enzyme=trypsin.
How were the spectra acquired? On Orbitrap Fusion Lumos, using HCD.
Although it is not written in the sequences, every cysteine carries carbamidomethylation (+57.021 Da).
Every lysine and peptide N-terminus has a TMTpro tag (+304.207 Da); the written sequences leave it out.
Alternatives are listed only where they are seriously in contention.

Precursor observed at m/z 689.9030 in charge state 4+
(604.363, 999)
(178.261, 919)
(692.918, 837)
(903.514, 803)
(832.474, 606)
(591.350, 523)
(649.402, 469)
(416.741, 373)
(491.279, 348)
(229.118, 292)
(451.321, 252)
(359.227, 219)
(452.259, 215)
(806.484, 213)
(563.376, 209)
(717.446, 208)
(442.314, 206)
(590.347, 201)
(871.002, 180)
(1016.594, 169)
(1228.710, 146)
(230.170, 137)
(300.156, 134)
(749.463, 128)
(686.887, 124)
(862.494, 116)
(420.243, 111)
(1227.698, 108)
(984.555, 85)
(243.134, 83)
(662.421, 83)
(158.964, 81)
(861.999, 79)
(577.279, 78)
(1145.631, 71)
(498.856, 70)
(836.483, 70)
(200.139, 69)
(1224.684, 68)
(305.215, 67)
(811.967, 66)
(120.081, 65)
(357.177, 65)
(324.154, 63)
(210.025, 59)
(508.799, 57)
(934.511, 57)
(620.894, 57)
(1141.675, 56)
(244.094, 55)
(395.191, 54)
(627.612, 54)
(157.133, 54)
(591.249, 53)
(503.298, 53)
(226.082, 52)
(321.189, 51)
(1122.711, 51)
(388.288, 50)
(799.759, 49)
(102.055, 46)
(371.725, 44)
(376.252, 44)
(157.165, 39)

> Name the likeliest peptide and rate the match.
DAILDALENLSGDELKK
Assignment confidence: 99%
Competing matches: n/a

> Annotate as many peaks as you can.
immonium E = 102.055, internal EN-H2O = 226.082, internal LD = 229.118, internal LE = 243.134, internal EN = 244.094, internal LDA = 300.156, whole tag = 305.215, internal LEN = 357.177, b1 = 420.243, y2++ = 442.314, y1 = 451.321, b2 = 491.279, y3++ = 498.856, y4++ = 563.376, b3 = 604.363, y5++ = 620.894, y6++ = 649.402, y7++ = 692.918, b4 = 717.446, y8++ = 749.463, y9++ = 806.484, b5 = 832.474, y10-H2O++ = 861.999, y10-NH3++ = 862.494, y10++ = 871.002, b6 = 903.514, b7 = 1016.594, b8 = 1145.631

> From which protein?
Apoptosis-associated speck-like protein containing a CARD (Pycard, Q9EPB4), residues 6 to 22.

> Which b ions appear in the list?
b1, b2, b3, b4, b5, b6, b7 and b8.